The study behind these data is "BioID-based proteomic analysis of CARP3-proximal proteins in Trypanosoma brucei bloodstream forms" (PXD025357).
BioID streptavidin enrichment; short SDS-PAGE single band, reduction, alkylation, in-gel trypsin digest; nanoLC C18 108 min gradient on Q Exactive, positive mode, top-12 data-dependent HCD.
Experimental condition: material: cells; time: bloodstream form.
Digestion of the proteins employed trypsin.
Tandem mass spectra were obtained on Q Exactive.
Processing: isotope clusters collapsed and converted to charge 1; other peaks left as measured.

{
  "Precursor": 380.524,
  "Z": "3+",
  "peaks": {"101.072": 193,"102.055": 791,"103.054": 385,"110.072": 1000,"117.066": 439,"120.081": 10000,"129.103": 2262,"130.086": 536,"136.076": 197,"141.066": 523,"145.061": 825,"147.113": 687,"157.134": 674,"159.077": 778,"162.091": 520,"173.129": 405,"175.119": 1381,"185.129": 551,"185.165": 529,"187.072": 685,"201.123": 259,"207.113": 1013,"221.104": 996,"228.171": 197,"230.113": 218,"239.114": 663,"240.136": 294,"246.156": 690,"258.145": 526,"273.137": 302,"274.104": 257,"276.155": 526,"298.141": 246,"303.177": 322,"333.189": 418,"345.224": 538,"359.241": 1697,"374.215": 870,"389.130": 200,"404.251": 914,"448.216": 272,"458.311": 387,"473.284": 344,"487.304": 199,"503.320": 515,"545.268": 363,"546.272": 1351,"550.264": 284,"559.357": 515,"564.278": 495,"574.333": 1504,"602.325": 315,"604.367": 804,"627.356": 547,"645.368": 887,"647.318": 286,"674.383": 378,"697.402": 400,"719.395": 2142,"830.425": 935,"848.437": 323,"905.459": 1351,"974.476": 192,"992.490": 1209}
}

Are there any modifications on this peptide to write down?
None to report.

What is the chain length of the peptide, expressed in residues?
Residue count: 10.

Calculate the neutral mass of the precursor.
The neutral mass is 1138.550 Da, from (m/z − 1.00728) × 3.

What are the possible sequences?
FSGEDTVKEK
Confidence: confident, 99%
Lower-ranked matches: none found

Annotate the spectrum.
{"imm(E)": 102.055, "internal-SG-CO": 117.066, "imm(F)": 120.081, "y1-H2O": 129.103, "y1-NH3": 130.086, "internal-SG": 145.061, "y1": 147.113, "internal-GE-CO": 159.077, "internal-TV-CO": 173.129, "internal-GE": 187.072, "internal-TV": 201.123, "a2": 207.113, "internal-VK": 228.171, "y2-H2O": 258.145, "internal-SGE": 274.104, "y2": 276.155, "internal-SGED": 389.130, "y3": 404.251, "y4": 503.320, "y5": 604.367, "y6": 719.395, "y7-H2O": 830.425, "y7": 848.437, "y8": 905.459, "y9-H2O": 974.476, "y9": 992.490}